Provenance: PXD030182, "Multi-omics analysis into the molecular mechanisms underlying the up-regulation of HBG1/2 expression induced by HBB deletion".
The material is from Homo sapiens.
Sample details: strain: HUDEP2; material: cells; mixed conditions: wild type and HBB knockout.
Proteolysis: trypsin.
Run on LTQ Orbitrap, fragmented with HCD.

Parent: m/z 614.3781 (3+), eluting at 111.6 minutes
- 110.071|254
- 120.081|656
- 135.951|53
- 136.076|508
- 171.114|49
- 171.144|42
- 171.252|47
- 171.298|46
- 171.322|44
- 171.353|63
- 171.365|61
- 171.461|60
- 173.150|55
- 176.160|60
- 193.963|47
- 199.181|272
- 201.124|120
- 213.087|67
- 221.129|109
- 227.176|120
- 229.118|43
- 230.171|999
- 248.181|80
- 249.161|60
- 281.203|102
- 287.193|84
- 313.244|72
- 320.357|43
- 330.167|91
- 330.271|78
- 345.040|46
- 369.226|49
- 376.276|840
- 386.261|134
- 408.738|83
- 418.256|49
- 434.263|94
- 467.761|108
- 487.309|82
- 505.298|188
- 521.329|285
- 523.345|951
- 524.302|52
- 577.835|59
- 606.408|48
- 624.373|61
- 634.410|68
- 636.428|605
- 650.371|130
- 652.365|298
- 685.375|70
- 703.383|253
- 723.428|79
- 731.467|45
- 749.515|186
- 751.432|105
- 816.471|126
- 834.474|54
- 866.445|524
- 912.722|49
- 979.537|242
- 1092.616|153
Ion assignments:
  120.081 immonium F
  136.076 immonium Y
  199.181 int. LL-CO
  201.124 int. DL-CO
  227.176 int. LL
  229.118 int. DL
  230.171 tag ion
  330.167 int. TDL
  376.276 y1
  487.309 int. K[TMT6plex]E
  521.329 b2
  523.345 y2
  636.428 y3
  650.371 b3
  703.383 int. K[TMT6plex]ETD
  749.515 y4
  866.445 b5
  979.537 b6
  1092.616 b7
Rank 1: YK[TMT6plex]ETDLLILFK[TMT6plex]
Certainty: 0.99
Close rivals: n/a
Modified residues: a TMT 6/10/11-plex tag on K2 and a TMT 6/10/11-plex tag on K11; Theoretical neutral mass: 1840.1116 Da; Order taken from the database: Y1-K2, T4-D5